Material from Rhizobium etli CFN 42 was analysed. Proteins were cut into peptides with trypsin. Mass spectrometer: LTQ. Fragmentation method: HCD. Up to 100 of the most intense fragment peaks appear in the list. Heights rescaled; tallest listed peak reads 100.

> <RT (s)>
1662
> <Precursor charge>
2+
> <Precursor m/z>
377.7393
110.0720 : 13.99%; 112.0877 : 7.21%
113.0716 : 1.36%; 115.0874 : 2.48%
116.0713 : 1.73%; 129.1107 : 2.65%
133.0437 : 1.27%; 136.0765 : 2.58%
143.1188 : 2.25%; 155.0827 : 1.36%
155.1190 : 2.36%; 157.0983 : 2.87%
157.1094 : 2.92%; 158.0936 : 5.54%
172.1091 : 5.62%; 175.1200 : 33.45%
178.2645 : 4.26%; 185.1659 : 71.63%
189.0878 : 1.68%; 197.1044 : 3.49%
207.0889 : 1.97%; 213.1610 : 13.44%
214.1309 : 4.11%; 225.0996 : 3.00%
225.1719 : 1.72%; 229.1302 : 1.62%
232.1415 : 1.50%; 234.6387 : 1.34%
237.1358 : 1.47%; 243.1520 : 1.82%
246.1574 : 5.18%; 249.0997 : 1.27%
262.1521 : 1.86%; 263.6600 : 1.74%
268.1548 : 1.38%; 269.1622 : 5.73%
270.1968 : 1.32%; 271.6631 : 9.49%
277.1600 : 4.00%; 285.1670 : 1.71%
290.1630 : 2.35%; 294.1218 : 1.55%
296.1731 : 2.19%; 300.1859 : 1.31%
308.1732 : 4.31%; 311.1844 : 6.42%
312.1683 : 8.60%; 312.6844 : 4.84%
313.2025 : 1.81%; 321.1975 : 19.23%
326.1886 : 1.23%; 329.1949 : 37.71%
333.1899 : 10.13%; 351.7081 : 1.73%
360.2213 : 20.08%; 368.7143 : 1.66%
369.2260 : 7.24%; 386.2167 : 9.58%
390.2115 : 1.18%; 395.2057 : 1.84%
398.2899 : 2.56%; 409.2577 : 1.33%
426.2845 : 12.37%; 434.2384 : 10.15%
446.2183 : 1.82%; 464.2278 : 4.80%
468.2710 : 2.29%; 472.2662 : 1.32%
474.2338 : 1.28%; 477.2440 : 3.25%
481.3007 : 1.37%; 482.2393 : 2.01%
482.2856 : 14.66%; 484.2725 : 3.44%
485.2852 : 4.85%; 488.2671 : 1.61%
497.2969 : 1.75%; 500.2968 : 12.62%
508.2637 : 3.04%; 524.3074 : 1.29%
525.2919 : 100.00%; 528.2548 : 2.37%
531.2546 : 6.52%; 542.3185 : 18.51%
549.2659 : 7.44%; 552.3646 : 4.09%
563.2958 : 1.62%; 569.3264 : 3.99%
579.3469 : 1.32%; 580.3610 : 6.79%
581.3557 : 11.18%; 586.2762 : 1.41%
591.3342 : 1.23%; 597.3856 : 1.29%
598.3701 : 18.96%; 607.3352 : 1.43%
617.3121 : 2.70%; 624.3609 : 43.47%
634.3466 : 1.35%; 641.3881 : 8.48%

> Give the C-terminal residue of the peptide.
Arginine (R).

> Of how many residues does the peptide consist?
Number of residues: 7.

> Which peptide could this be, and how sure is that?
LVGRPGR [0.99]

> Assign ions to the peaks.
imm(R-NH3) 112.0877; int. PG 155.0827; int. VG 157.0983; y1-H2O 157.1094; y1-NH3 158.0936; y1 175.1200; a2 185.1659; b2 213.1610; y2-H2O 214.1309; y2 232.1415; y4-NH3++ 234.6387; y4++ 243.1520; y5++ 271.6631; y3-H2O 311.1844; y3-NH3 312.1683; y6-NH3++ 312.6844; int. VGR 313.2025; y6++ 321.1975; y3 329.1949; prec-NH3++ 369.2260; a4 398.2899; b4-NH3 409.2577; b4 426.2845; y4-NH3 468.2710; y5-NH3 525.2919; y5 542.3185; a6 552.3646; b6 580.3610; y6-NH3 624.3609; y6 641.3881
Likely interfering peptide: AVHSSVDTSAR (3+), giving y2 246.1574; b3 308.1732; y3 333.1899; b4 395.2057; y4 434.2384; b5 482.2393; y5 549.2659